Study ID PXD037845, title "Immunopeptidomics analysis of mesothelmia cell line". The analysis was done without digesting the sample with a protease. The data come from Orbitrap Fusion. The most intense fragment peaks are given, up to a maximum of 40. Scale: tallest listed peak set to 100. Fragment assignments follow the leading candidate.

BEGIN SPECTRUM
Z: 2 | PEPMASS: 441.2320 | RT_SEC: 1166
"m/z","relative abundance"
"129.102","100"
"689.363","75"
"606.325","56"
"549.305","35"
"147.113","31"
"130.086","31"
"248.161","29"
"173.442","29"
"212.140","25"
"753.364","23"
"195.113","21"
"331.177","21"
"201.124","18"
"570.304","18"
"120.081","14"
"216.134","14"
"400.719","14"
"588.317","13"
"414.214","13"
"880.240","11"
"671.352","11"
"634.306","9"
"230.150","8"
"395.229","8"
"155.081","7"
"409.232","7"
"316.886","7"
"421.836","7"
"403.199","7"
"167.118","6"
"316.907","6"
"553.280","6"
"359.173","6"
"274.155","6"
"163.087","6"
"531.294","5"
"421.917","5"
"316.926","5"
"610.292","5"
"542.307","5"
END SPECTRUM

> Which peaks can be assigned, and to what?
147.113: y1 +K
248.161: y2 +T
395.229: y3 +F
549.305: y5 +PG
606.325: y6 +G
753.364: y7 +M[+15.9949]
634.306: b6
129.102: y1-H2O
130.086: y1-NH3
230.150: y2-H2O
531.294: y5-H2O
588.317: y6-H2O
689.363: y7-CH4SO
212.140: b2-CH4SO
570.304: b6-CH4SO
671.352: b7-CH4SO
359.173: b7-H2O 2+
409.232: prec-CH4SO 2+
403.199: int(PGFT)
120.081: immonium F

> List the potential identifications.
KM[+15.9949]GPGFTK [high, 99%]